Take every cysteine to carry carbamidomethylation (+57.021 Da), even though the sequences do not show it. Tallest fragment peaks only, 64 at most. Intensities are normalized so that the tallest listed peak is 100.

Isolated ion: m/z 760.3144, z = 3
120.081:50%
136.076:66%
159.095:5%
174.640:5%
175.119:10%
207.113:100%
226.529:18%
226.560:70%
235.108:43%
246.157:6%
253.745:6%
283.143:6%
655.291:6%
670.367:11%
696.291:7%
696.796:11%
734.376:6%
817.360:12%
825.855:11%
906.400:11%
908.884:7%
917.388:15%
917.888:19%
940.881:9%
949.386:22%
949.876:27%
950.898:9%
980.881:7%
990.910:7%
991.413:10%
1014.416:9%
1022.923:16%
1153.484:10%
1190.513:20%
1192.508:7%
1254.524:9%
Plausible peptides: {"AYFSCTSAHTCSGDGNAM(ox)VAR": "confident, 99%"}
Modifications: oxidation on M18 | Monoisotopic mass: 2277.9201 Da | Precursor mass error: +0.5 ppm | Matched intensity: 66% | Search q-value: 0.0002 | Order not fixed by the main ion series: A1-Y2, S4-C5, T6-A8, C11-S12, G13-D14, G15-V19
Assigned peaks:
207.113  a2
136.076  immonium Y
120.081  immonium F
235.108  b2
949.386  y18 2+
917.888  y18-CH4SO 2+ isotope
1022.923  y19 2+
917.388  y18-CH4SO 2+
696.796  y13 2+ isotope
670.367  y7-CH4SO
825.855  y16 2+
906.400  y9
1153.484  y11
175.119  y1
1254.524  y12
1014.416  y19-NH3 2+
940.881  y18-NH3 2+
696.291  y13 2+
734.376  y7
246.157  y2

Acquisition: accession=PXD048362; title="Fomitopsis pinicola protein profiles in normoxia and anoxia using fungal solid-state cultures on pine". Source species: Fomitopsis pinicola. Protease for the digest: trypsin. The experiment used Orbitrap Exploris 480 as its mass spectrometer.